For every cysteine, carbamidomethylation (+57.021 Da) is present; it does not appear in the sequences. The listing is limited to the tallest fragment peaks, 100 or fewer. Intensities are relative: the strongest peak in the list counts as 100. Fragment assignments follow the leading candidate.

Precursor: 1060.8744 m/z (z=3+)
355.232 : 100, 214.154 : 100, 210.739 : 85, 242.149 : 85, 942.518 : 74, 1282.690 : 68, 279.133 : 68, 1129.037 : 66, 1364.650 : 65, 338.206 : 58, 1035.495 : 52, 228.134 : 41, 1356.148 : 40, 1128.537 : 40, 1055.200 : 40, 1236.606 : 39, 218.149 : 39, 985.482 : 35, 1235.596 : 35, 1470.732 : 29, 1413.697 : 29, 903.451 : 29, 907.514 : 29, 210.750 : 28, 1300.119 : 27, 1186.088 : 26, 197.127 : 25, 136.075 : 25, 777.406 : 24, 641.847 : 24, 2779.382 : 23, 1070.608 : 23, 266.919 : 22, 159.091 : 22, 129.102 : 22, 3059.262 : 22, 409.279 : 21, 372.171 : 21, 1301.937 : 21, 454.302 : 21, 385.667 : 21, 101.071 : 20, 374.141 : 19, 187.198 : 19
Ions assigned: 101.071 -> a1, 129.102 -> y1-18, 136.075 -> immonium Y, 159.091 -> immonium W, 197.127 -> internal PV, 214.154 -> a2, 218.149 -> y2, 228.134 -> internal VQ, 242.149 -> b2, 338.206 -> b3-17, 355.232 -> b3, 454.302 -> b4, 641.847 -> y13^2, 903.451 -> y18^2, 907.514 -> b8-18, 942.518 -> y10, 1035.495 -> y20^2, 1055.200 -> precursor-17^3, 1070.608 -> y11, 1128.537 -> y21^2, 1129.037 -> y21^2 iso1, 1235.596 -> y23^2, 1282.690 -> y13, 1300.119 -> y24^2, 1413.697 -> y26^2
Peptide matches:
* QLLVQETLWTYGSESYPDKPVGDSVAVAK (highly likely)
PTMs: none | Mass error: -0.4 ppm | Intensity explained: 63% | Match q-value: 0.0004 | Residues the ladder does not order: Q1-L2, T7-L8, T10-Y11, G12-Y16, P17-D18, P20-V27, A28-K29

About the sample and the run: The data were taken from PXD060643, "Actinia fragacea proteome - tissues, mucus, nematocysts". Organism: Actinia fragacea. Sample details: extract: SDT buffer protein extract, trypsin digest. Cleavage enzyme: trypsin. MS used: Q Exactive HF.